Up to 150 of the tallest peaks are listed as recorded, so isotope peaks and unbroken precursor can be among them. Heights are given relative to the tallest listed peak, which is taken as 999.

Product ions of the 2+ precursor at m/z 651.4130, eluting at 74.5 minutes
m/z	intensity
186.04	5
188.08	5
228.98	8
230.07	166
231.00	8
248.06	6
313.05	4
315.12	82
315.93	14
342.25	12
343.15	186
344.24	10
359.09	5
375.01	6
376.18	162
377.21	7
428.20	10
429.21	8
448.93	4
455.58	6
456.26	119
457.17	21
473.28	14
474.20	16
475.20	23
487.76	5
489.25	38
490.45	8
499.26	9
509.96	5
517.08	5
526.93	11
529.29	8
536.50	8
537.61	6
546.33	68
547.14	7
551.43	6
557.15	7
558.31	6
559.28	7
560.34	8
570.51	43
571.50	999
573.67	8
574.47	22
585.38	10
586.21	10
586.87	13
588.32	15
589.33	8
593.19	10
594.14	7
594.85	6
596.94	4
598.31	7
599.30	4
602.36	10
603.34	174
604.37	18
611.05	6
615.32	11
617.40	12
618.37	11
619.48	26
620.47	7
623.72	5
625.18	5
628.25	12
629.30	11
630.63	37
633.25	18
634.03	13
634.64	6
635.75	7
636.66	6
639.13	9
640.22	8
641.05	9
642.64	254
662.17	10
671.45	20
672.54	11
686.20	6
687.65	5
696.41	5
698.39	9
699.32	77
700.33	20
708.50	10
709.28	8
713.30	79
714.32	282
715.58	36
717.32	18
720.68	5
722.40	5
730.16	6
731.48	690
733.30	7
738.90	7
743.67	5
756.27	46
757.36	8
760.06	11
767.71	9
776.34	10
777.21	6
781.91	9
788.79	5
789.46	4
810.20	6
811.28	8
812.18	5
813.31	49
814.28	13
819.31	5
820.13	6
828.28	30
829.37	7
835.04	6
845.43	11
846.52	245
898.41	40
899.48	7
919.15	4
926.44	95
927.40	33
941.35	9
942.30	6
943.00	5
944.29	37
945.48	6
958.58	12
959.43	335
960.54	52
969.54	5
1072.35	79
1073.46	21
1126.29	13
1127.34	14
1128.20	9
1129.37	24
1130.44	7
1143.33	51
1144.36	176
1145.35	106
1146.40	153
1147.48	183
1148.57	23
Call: (tmt)-ILDQGGLK(tmt)
Conf.: high, 99%
Close rivals: none
Mods: a TMT 6/10/11-plex tag on the N-terminus and a TMT 6/10/11-plex tag on K8
Molecular formula: C53[13C]8H106N12[15N]2O16
Theoretical neutral mass: 1300.8120 Da
Precursor error: -0.4 ppm
Matched intensity: 67%
Backbone bonds with an ion: 7 of 7
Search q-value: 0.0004
Source protein: Villin-1 (Vil1, Q62468)
Residues: 287-294
Taxon: Mus musculus
Precursor neutral mass: 1300.811 Da
Assigned peaks: 376.18 y1, 489.25 y2, 546.33 y3, 603.34 y4, 731.48 y5, 846.52 y6, 959.43 y7, 343.15 b1, 456.26 b2, 571.50 b3, 699.32 b4, 756.27 b5, 813.31 b6, 926.44 b7, 713.30 y5-H2O, 714.32 y5-NH3, 315.12 a1, 898.41 a7, 642.64 precursor-H2O^2, 377.21 y1 13C, 457.17 b2 13C, 490.45 y2 13C, 547.14 y3 13C, 604.37 y4 13C, 700.33 b4 13C, 757.36 b5 13C, 814.28 b6 13C, 927.40 b7 13C, 960.54 y7 13C

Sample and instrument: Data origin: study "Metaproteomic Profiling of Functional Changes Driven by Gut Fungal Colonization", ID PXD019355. The sample is from Mus musculus. Sample details: material: jejunal tissue. Cleavage enzyme: trypsin. These are CID spectra acquired on Orbitrap Fusion Lumos. Expect fragment mass errors of up to 0.5 m/z.